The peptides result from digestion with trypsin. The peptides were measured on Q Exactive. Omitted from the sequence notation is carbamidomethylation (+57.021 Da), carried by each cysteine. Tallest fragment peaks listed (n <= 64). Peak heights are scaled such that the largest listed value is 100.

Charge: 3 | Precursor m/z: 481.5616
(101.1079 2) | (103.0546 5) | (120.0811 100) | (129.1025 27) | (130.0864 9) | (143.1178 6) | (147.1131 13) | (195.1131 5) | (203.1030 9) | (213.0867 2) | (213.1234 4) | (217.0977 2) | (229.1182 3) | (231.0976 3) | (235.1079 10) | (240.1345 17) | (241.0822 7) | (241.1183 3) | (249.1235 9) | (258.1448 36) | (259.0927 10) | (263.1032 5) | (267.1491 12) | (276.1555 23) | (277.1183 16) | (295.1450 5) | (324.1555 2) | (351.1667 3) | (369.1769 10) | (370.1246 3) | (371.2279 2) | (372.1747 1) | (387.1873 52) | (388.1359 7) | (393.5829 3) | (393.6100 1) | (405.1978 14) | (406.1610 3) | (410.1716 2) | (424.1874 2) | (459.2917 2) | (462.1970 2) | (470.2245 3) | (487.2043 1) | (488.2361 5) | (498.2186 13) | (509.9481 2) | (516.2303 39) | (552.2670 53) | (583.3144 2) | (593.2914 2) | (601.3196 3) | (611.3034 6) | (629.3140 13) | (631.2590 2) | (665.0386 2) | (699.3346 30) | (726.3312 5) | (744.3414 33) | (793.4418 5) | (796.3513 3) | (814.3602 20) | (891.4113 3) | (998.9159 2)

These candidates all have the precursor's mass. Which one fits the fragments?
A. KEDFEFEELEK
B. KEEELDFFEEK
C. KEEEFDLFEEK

KEEELDFFEEK (B).

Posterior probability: 0.98
Explained peaks: 147.1131 -> y1 +K | 276.1555 -> y2 +E | 405.1978 -> y3 +E | 203.1030 -> y3^2+ | 552.2670 -> y4 +F | 699.3346 -> y5 +F | 814.3602 -> y6 +D | 258.1448 -> b2 +KE | 387.1873 -> b3 +E | 516.2303 -> b4 +E | 629.3140 -> b5 +L | 744.3414 -> b6 +D | 891.4113 -> b7 +F | 129.1025 -> y1-18 | 130.0864 -> y1-17 | 796.3513 -> y6-18 | 240.1345 -> b2-18 | 241.1183 -> b2-17 | 369.1769 -> b3-18 | 498.2186 -> b4-18 | 611.3034 -> b5-18 | 726.3312 -> b6-18 | 101.1079 -> a1 | 488.2361 -> a4 | 601.3196 -> a5 | 229.1182 -> int. LD | 231.0976 -> int. EE-28 | 235.1079 -> int. DF-28 | 241.0822 -> int. EE-18 | 249.1235 -> int. FE-28 | 259.0927 -> int. EE | 263.1032 -> int. DF | 267.1491 -> int. FF-28 | 277.1183 -> int. FE | 295.1450 -> int. FF | 370.1246 -> int. EEE-18 | 372.1747 -> int. EEL | 388.1359 -> int. EEE | 406.1610 -> int. FEE | 410.1716 -> int. DFF | 424.1874 -> int. FFE | 487.2043 -> int. EELD | 120.0811 -> imm(F)